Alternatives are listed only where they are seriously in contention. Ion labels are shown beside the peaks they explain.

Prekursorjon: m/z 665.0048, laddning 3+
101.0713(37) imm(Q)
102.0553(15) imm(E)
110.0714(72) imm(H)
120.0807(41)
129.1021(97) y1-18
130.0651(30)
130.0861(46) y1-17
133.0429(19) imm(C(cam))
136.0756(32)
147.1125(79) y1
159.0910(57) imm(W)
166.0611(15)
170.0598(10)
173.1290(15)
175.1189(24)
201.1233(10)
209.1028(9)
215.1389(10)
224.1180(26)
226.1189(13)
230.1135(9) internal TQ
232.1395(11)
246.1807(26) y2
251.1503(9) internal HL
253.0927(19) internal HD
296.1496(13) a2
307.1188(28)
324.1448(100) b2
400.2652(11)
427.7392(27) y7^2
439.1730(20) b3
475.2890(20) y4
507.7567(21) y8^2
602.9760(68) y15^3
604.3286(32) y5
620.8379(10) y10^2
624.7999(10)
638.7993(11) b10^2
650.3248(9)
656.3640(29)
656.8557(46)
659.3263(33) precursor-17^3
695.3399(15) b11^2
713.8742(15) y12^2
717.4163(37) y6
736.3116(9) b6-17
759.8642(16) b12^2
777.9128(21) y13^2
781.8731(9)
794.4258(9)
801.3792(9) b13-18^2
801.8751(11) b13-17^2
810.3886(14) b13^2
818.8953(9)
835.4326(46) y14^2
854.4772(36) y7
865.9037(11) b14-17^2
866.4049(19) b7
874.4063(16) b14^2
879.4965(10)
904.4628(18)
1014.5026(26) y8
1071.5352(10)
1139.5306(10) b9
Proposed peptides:
#1 WHDKGELLC[Carbamidomethyl]HLETQVK: confident, 99%
Modifications: carbamidomethylation on C9; Elemental formula: C88H137N25O26S; Calculated mass: 1991.9887 Da; Precursor error: +1.9 ppm; Matched intensity: 72%; Bond coverage: 14 of 15; Protein match: Leucine-rich repeat and coiled-coil domain-containing protein 1 (LRRCC1, Q9C099); Residues: 907-922; Observed mass: 1991.993 Da; Order taken from the database: G5-E6

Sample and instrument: The sample was sourced from Homo sapiens. Conditions of this sample: material: ejaculated spermatozoa. Proteins were subjected to digestion with trypsin. Fragmentation method: HCD.